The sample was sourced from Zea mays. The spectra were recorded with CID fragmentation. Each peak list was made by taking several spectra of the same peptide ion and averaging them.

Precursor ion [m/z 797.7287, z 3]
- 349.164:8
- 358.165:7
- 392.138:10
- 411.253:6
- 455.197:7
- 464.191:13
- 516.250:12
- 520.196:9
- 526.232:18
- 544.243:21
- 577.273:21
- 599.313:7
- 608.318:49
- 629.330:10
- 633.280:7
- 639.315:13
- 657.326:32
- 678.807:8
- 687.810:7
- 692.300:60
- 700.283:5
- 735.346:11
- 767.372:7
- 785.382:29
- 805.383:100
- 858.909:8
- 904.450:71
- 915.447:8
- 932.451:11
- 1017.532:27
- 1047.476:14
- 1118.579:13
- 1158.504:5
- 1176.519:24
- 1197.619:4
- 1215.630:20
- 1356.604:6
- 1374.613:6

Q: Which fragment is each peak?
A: y3 +SDK = 349.164 | y4 +D = 464.191 | y5 +L = 577.273 | y6 +D = 692.300 | y7 +L = 805.383 | y8 +V = 904.450 | y9 +L = 1017.532 | y10 +T = 1118.579 | y11 +P = 1215.630 | y11 2+ = 608.318 | b5 = 358.165 | b6 +W = 544.243 | b7 +I = 657.326 | b8 +Q = 785.382 | b9 +F = 932.451 | b10 +D = 1047.476 | b11 +E = 1176.519 | b13 +PT = 1374.613 | y11-H2O = 1197.619 | y11-H2O 2+ = 599.313 | y15-H2O 2+ = 858.909 | b6-H2O = 526.232 | b7-H2O = 639.315 | b8-H2O = 767.372 | b11-H2O = 1158.504 | b13-H2O = 1356.604 | a6 = 516.250 | a7 = 629.330 | internal FDE = 392.138 | internal PTLV = 411.253 | internal QFDE = 520.196

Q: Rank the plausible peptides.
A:
- AAGASWIQFDEPTLVLDLDSDK (near certain)

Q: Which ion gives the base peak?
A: m/z 805.383 corresponds to y7, i.e. the last 7 residues (LDLDSDK), charge 1+.

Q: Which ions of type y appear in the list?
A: y3, y4, y5, y6, y7, y8, y9, y10 and y11.

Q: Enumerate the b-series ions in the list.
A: b5, b6, b7, b8, b9, b10, b11 and b13.